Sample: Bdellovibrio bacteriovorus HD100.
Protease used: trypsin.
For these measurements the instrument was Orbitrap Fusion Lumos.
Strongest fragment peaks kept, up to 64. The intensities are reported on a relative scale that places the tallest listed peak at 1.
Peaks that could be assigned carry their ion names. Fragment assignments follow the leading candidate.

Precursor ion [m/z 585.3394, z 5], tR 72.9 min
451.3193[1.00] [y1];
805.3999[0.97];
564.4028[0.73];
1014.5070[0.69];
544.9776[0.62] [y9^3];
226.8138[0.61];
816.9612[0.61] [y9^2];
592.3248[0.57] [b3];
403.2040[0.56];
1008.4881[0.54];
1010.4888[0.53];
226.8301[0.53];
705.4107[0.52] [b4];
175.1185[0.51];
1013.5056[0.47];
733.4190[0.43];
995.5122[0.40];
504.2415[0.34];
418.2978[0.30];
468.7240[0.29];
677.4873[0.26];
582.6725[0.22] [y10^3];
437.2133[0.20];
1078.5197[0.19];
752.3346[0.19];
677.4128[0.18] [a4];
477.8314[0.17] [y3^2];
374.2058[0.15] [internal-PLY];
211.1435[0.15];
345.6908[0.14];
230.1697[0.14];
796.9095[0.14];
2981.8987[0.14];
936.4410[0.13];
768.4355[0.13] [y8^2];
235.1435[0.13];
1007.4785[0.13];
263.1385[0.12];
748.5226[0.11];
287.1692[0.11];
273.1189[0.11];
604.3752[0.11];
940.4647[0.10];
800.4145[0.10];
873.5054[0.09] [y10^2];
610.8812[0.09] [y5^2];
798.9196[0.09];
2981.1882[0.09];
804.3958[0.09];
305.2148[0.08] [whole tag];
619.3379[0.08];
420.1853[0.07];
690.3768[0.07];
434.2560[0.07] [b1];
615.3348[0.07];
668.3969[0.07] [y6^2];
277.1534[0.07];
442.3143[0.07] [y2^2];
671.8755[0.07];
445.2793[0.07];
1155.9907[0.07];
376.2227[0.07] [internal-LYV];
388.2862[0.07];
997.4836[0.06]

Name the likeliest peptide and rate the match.
- (+304.21)-ETGIPLYVLPAEDEHAK(+304.21)K(+304.21) 0.99

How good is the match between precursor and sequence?
Theory gives m/z 585.3410; the error is then -2.7 ppm.

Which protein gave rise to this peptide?
Uncharacterized protein (Bd0991, Q6MP73), residues 144 to 161.

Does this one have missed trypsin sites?
1 altogether: after K17.

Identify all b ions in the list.
b1, b3 and b4.